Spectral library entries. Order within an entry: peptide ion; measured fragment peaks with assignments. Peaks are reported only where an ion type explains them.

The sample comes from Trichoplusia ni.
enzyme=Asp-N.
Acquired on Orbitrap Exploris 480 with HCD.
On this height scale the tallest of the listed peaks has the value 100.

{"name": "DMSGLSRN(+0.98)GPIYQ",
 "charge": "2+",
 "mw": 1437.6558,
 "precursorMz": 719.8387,
 "productMz": [130.050, 136.076, 147.077, 211.144, 219.080, 247.075, 293.114, 310.140, 359.168, 520.281, 747.349, 848.425, 862.373, 919.393, 935.459, 1101.536, 1105.568, 1129.532, 1192.589, 1264.606, 1292.588],
 "RelativeIntensity": [36.6, 76.8, 100.0, 6.3, 45.2, 15.5, 9.9, 76.2, 6.1, 6.1, 14.5, 6.1, 37.9, 21.2, 31.3, 71.2, 12.4, 51.3, 23.3, 15.7, 18.3],
 "assignment": ["y1-NH3", "Imm-Y", "y1", "PI internal", "a2", "b2", "y2-NH3", "y2", "SRN(+0.98) internal", "y4", "b7", "y7", "b8", "b9", "y8", "a11", "y10", "b11", "y11", "a12", "b12"]}
ID confidence: 99%

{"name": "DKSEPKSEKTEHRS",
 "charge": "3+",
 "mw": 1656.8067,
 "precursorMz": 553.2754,
 "productMz": [189.088, 217.083, 226.119, 226.155, 227.103, 244.130, 306.149, 313.152, 331.161, 379.199, 399.210, 435.215, 460.204, 514.936, 515.269, 528.254, 547.271, 551.288, 570.326, 590.808, 591.305, 599.813, 629.301, 655.331, 664.337, 664.838, 690.330, 698.846, 707.850, 757.398, 886.442, 901.431, 955.461, 973.467, 1198.620],
 "RelativeIntensity": [6.1, 5.4, 34.2, 22.2, 6.2, 13.3, 3.8, 4.8, 4.4, 4.3, 23.1, 3.9, 5.7, 13.0, 19.1, 12.3, 17.7, 11.3, 9.5, 12.0, 12.2, 100.0, 30.9, 14.1, 7.4, 8.7, 3.9, 10.6, 68.8, 15.4, 13.7, 5.2, 5.6, 25.5, 12.6],
 "assignment": ["SE-CO internal", "SE internal", "b2-H2O", "PK internal", "b2-NH3", "b2", "y5-H2O^2", "b3-H2O", "b3", "y6^2", "y3", "y7-NH3^2", "b4", "y13^3", "b9^2", "y4", "precursor-H2O^3", "y9^2", "PKSEK internal", "y10-H2O^2", "y10-NH3^2", "y10^2", "y5", "y11-H2O^2", "y11^2", "y11^2 M+1", "b12-NH3^2", "b12^2", "y12^2", "y6", "y7", "b8", "y8-H2O", "y8", "y10"]}
ID confidence: 99%

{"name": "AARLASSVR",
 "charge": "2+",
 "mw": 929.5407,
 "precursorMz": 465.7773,
 "productMz": [158.093, 175.119, 282.155, 386.226, 448.255, 519.288, 632.374, 639.357, 657.368, 728.443, 756.440, 771.449],
 "RelativeIntensity": [24.9, 100.0, 19.9, 25.7, 30.9, 57.0, 73.4, 26.1, 58.7, 54.1, 27.1, 42.6],
 "assignment": ["y1-NH3", "y1", "b3-NH3", "y7-NH3^2", "y4", "y5", "y6", "b7-H2O", "b7", "a8", "b8", "y7-NH3"]}
ID confidence: 99%

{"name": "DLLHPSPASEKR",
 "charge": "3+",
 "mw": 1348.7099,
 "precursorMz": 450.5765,
 "productMz": [157.097, 175.119, 185.092, 201.123, 223.156, 229.118, 235.119, 251.150, 260.149, 303.215, 335.187, 336.846, 344.192, 387.710, 427.232, 432.258, 436.236, 479.263, 495.758, 504.765, 519.289, 590.324, 645.337, 663.349, 687.379, 756.404, 774.413, 853.455, 854.445, 871.463],
 "RelativeIntensity": [22.2, 26.5, 17.4, 100.0, 21.6, 25.9, 16.7, 47.0, 6.4, 33.2, 7.1, 9.1, 49.1, 14.2, 6.0, 9.2, 32.8, 18.3, 26.0, 16.0, 62.5, 22.6, 9.3, 28.6, 62.3, 7.8, 19.3, 6.6, 6.2, 82.8],
 "assignment": ["PS-CO internal", "y1", "PS internal", "a2", "LH-CO internal", "b2", "HP internal", "LH internal", "y4^2", "y2", "y6-H2O^2", "y9^3", "y6^2", "y7^2", "y8-H2O^2", "y3", "y8^2", "b4", "y9-H2O^2", "y9^2", "y4", "y5", "b6-H2O", "b6", "y6", "y7-H2O", "y7", "y8-H2O", "y8-NH3", "y8"]}
ID confidence: 99%

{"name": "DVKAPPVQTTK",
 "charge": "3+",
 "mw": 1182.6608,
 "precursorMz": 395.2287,
 "productMz": [129.102, 130.086, 147.113, 187.108, 228.135, 248.160, 256.148, 349.209, 414.235, 459.256, 460.239, 477.267, 511.287, 576.340, 673.392],
 "RelativeIntensity": [100.0, 20.9, 18.1, 22.1, 11.7, 9.8, 26.2, 22.4, 70.4, 17.2, 39.3, 25.0, 71.2, 10.1, 9.9],
 "assignment": ["y1-H2O", "y1-NH3", "y1", "a2", "VQ internal", "y2", "b5^2", "y3", "b4", "y4-H2O", "y4-NH3", "y4", "b5", "y5", "y6"]}
ID confidence: 99%